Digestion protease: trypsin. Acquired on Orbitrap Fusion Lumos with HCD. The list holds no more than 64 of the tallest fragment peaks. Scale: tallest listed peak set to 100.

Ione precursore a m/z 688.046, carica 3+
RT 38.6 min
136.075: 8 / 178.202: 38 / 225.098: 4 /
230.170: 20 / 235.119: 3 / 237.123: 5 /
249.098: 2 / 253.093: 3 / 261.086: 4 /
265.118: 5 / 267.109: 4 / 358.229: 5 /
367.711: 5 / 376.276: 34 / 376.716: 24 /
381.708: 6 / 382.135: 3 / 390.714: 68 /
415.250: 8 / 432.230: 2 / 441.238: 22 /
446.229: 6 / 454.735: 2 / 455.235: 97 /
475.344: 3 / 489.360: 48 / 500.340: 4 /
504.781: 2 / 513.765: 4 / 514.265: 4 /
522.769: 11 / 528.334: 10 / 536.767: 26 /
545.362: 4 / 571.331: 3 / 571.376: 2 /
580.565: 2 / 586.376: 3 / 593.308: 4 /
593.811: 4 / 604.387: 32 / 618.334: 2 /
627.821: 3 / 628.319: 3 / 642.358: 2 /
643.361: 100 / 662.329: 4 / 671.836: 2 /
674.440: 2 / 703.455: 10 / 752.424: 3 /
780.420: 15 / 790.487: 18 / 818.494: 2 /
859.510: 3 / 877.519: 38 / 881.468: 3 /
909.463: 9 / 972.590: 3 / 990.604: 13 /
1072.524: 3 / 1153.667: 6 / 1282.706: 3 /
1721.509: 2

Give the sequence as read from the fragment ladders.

The neutral mass is 2061.116 Da for the 3+ precursor at m/z 688.046.

Reading from the C-terminal end, the y series starts at water plus a proton (19.018):
y1 376.276: +357.258 = K(+229.16)
y2 489.360: +113.084 = L/I
y3 604.387: +115.027 = D
y4 703.455: +99.068 = V
y5 790.487: +87.032 = S
y6 877.519: +87.032 = S
y7 990.604: +113.085 = L/I
y8 1153.667: +163.063 = Y
y9 1282.706: +129.039 = E
From the last y ion up to MH+: 779.42 = a stretch that the mass alone does not identify

The b series is read from the N-terminus and starts from a proton (1.007):
b1 358.229: +357.222 = Q with the terminal +229.16
b2 415.250: +57.021 = G
b3 528.334: +113.084 = L/I
b4 643.361: +115.027 = D
b5 780.420: +137.059 = H
b6 909.463: +129.043 = E
b7 1072.524: +163.061 = Y

The spectrum matches (+229.16)-QGIDHEYLSSVDLK(+229.16), whose calculated mass is 2061.115 Da. The steps do not tell L from I, so the letters chosen there are not shown by the ladders.

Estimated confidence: firm
Peak assignments:
| m/z | ion |
|---|---|
| 643.361 | b4 |
| 455.235 | b6(2+) |
| 390.714 | b5(2+) |
| 489.360 | y2 |
| 877.519 | y6 |
| 376.276 | y1 |
| 604.387 | y3 |
| 536.767 | b7(2+) |
| 230.170 | cleaved tag |
| 790.487 | y5 |
| 780.420 | b5 |
| 990.604 | y7 |
| 703.455 | y4 |
| 528.334 | b3 |
| 909.463 | b6 |
| 136.075 | Y immonium |
| 415.250 | b2 |
| 1153.667 | y8 |
| 446.229 | b6-18(2+) |
| 381.708 | b5-18(2+) |
| 358.229 | b1 |
| 500.340 | a3 |
| 593.811 | b8(2+) isotope |
| 267.109 | HE internal |
| 225.098 | DH-28 internal |
| 593.308 | b8(2+) |
| 972.590 | y7-18 |
| 253.093 | DH internal |
| 1072.524 | b7 |
| 628.319 | b9-18(2+) isotope |
| 859.510 | y6-18 |
| 586.376 | y3-18 |
| 752.424 | a5 |
| 881.468 | a6 |
| 627.821 | b9-18(2+) |
| 382.135 | DHE internal |
| 1282.706 | y9 |
| 249.098 | HE-18 internal |